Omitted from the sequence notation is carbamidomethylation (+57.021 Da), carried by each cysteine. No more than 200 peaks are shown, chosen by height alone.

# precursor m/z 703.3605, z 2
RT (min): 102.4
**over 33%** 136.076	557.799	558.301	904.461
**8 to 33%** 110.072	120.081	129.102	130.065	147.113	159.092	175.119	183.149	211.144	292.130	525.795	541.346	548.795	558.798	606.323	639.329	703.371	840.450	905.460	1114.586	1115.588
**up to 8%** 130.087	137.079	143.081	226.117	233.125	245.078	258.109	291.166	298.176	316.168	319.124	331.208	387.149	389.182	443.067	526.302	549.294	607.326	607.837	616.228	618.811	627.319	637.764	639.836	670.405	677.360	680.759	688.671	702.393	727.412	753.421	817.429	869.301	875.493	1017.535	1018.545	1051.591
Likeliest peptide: GAYPLSM(ox)EPIGVR [almost certain]
Error: -0.5 ppm | Intensity explained: 67% | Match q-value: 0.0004 | Measured neutral mass: 1404.706 Da | Residues the ladder does not order: G1-A2, M7-E8, P9-I10, G11-V12
Fragment ions: 136.08 (imm(Y)) | 137.08 (imm(Y) iso1) | 175.12 (y1) | 183.15 (int(PL-CO)) | 211.14 (int(PL)) | 292.13 (b3) | 298.18 (int(PLS)) | 331.21 (y3) | 389.18 (b4) | 541.35 (y5) | 548.80 (y10-H2O 2+) | 549.29 (y10-H2O 2+ iso1) | 557.80 (y10 2+) | 558.30 (y10 2+ iso1) | 558.80 (y10 2+ iso2) | 639.33 (y11 2+) | 639.84 (y11 2+ iso1) | 753.42 (y7-CH4SO) | 817.43 (y7) | 904.46 (y8) | 905.46 (y8 iso1) | 1017.54 (y9) | 1018.55 (y9 iso1) | 1114.59 (y10) | 1115.59 (y10 iso1)

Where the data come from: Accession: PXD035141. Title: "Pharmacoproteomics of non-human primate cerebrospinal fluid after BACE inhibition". Material from Macaca mulatta was analysed. Sample details: material: cerebrospinal fluid. Proteolysis: trypsin. Acquisition details: instrument Q Exactive, fragmentation HCD.